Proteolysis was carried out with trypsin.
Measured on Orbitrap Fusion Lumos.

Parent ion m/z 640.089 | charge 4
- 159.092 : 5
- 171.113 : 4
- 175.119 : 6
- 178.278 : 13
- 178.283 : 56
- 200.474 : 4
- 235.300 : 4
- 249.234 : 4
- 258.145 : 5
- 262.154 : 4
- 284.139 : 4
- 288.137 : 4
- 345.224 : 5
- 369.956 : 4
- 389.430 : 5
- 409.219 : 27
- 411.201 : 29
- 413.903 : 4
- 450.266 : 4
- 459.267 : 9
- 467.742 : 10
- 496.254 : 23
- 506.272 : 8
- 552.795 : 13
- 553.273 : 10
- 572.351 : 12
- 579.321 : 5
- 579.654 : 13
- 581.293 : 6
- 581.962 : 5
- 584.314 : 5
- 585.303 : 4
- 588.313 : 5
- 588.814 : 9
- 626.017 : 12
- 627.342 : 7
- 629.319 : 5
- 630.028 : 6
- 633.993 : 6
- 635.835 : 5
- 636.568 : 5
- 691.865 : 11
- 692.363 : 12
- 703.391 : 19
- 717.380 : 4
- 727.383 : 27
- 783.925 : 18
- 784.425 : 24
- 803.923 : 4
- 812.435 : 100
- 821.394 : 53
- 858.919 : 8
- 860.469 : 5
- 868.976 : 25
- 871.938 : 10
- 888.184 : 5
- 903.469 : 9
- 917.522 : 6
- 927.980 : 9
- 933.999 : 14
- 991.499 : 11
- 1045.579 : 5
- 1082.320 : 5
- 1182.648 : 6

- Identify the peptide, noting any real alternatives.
  HTGLPWELGLAEAHQTLMLNGLR 99%

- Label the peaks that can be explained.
  812.435 is y15^2, 821.394 is b7, 411.201 is b7^2, 727.383 is y13^2, 409.219 is b4, 868.976 is y16^2, 784.425 is y14^2+i, 496.254 is b9^2, 703.391 is y6, 783.925 is y14^2, 579.654 is y16^3, 552.795 is b10^2, 692.363 is y12^2+i, 572.351 is y5, 991.499 is b9, 691.865 is y12^2, 467.742 is b8^2, 459.267 is y4, 927.980 is b17^2, 506.272 is b5, 627.342 is y11^2, 1182.648 is y10, 175.119 is y1, 917.522 is y8, 581.293 is b16^3, 635.835 is parent-17^4, 860.469 is y16-17^2, 159.092 is immonium W, 588.313 is b11^2, 1045.579 is y9, 345.224 is y3, 284.139 is internal PW, 803.923 is y15-17^2, 171.113 is internal GL

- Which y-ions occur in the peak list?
  y1, y3, y4, y5, y6, y8, y9, y10, y11, y12, y13, y14, y15 and y16.

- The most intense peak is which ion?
  m/z 812.435 corresponds to y15^2, i.e. the last 15 residues (GLAEAHQTLMLNGLR), charge 2+.